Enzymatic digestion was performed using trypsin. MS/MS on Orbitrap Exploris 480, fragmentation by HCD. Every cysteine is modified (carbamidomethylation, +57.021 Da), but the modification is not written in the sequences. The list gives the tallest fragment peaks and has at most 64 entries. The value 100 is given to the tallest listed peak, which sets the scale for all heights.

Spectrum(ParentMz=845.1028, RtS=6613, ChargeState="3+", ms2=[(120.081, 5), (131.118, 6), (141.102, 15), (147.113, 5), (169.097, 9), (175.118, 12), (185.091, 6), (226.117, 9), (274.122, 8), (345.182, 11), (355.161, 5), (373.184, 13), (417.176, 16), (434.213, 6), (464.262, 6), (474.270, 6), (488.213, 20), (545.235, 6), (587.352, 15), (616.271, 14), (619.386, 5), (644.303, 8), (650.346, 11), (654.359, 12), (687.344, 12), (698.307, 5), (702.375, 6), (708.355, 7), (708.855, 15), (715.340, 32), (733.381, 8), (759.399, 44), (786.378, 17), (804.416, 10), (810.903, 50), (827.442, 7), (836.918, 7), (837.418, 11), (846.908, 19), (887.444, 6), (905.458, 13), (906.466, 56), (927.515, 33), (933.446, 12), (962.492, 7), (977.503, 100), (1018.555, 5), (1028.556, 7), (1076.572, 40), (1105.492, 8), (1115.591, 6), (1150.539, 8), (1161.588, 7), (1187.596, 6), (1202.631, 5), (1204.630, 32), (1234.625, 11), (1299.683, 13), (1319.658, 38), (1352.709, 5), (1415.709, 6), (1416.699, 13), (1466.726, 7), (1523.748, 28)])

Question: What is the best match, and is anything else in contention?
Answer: GAPHAWLATLTDPSSTPAEDAAILK (confidence 0.99)

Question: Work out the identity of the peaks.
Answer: 147.113 y1, 226.117 b3, 434.213 b5, 464.262 y9++, 650.346 y13++, 733.381 b7, 804.416 b8, 887.444 b9-H2O, 905.458 b9, 927.515 y9, 1018.555 b10, 1028.556 y10, 1115.591 y11, 1202.631 y12, 1234.625 b12, 1299.683 y13